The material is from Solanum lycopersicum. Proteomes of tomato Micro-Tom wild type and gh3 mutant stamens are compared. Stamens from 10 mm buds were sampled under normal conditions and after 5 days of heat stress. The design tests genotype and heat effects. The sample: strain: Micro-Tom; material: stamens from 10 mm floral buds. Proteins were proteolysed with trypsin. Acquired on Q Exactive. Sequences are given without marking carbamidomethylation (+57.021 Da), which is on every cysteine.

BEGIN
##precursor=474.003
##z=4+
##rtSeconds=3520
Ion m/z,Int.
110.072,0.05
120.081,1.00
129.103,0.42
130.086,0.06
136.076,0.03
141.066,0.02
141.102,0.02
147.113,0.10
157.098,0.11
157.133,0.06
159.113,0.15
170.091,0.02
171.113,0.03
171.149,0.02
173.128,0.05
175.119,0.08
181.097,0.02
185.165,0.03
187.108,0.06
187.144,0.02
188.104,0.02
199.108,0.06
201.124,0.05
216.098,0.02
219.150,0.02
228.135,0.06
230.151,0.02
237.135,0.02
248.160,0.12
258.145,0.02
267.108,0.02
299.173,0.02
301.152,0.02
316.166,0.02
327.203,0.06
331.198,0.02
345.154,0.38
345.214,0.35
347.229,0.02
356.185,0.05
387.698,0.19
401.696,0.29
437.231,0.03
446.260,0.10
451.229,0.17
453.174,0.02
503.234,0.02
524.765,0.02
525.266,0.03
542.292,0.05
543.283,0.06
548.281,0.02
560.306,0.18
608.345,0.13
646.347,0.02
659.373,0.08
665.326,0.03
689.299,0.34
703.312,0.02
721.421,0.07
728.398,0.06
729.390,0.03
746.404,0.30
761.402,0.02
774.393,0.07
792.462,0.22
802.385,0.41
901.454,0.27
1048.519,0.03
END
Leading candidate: HVHEADIVFVSVNTPTK (99%)
Modifications: none
Elemental formula: C85H133N23O26
Intensity explained: 79%
Bonds covered: 13 of 16
Taxon: Solanum lycopersicum
Fragment annotation:
120.081: immonium F
129.103: y1-H2O
802.385: b7
345.154: b6^2+
345.214: y3
689.299: b6
746.404: y7
401.696: b7^2+
901.454: b8
560.306: y5
451.229: b8^2+
159.113: VS-CO internal
248.160: y2
147.113: y1
446.260: y4
659.373: y6
774.393: a7
130.086: y1-NH3
199.108: TP internal
327.203: y3-H2O
543.283: y5-NH3
187.108: VS internal
728.398: y7-H2O
356.185: b3-H2O
542.292: y5-H2O
110.072: immonium H
1048.519: b9
171.113: TP-CO internal
453.174: HEAD internal
230.151: y2-H2O
524.765: b9^2+
503.234: b4
267.108: HE internal
216.098: NT internal
188.104: NT-CO internal
237.135: b2
301.152: SVN internal
181.097: TP-H2O internal